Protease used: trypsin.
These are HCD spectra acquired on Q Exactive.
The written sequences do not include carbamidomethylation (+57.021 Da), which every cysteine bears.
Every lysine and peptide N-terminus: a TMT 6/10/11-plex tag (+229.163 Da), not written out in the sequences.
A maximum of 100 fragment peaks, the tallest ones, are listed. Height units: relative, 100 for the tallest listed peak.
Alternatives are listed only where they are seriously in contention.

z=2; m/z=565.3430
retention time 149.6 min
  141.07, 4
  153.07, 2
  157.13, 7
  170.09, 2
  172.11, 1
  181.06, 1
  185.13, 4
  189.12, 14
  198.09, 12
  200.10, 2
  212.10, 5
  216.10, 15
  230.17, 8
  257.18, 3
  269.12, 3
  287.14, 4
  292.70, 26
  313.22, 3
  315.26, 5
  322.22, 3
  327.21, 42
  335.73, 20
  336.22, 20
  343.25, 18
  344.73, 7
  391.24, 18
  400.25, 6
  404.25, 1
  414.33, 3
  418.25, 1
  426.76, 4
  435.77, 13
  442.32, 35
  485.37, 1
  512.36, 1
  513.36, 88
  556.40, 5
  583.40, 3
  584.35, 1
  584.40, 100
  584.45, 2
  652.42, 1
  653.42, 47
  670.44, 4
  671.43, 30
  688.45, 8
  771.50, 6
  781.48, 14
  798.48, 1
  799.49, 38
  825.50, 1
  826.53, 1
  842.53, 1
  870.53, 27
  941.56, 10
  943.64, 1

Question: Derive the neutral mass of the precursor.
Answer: Neutral mass = 2 × (m/z − 1.00728) = 1128.671 Da.

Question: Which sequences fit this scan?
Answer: {"LVAASQAALG": 0.99}

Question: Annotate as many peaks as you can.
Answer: 157.13 AL-28 internal | 172.11 QA-28 internal | 185.13 AL internal | 189.12 y2 | 198.09 SQ-18 internal | 200.10 QA internal | 216.10 SQ internal | 230.17 intact tag | 269.12 ASQ-18 internal | 287.14 ASQ internal | 315.26 a1 | 343.25 b1 | 414.33 a2 | 442.32 b2 | 485.37 a3 | 513.36 b3 | 556.40 a4 | 584.40 b4 | 653.42 b5-18 | 671.43 b5 | 771.50 a6 | 781.48 b6-18 | 799.49 b6 | 842.53 a7 | 870.53 b7 | 941.56 b8